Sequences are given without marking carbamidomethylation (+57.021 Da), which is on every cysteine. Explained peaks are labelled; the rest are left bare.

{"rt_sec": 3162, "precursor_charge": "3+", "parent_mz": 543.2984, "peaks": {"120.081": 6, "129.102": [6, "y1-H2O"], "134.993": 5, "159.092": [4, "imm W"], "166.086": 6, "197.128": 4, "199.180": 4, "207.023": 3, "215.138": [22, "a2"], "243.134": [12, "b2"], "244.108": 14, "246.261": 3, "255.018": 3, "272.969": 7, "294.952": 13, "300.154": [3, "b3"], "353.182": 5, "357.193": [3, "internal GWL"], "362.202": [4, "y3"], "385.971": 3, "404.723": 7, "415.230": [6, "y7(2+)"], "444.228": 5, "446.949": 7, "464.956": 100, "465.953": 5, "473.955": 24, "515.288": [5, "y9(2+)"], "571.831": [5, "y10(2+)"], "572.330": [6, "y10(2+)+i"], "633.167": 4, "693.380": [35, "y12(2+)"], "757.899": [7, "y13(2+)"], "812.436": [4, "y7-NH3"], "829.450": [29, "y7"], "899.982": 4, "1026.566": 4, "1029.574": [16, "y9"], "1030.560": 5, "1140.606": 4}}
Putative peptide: LEGWLSLPVRN[Deamidated]NTK
Reliability: 95%
Molecular formula: C73H118N20O22
Mass error: +0.3 ppm
Cleavages seen: 7 of 13
From protein: Rho-associated protein kinase 2 (ROCK2, O75116)
Location: 1153-1166
Protein's organism: Homo sapiens
Order not shown by the fragments: S6-L7, P8-N11, N12-K14

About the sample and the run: Species of origin: Homo sapiens. Digestion of the proteins employed trypsin. Ions fragmented via HCD.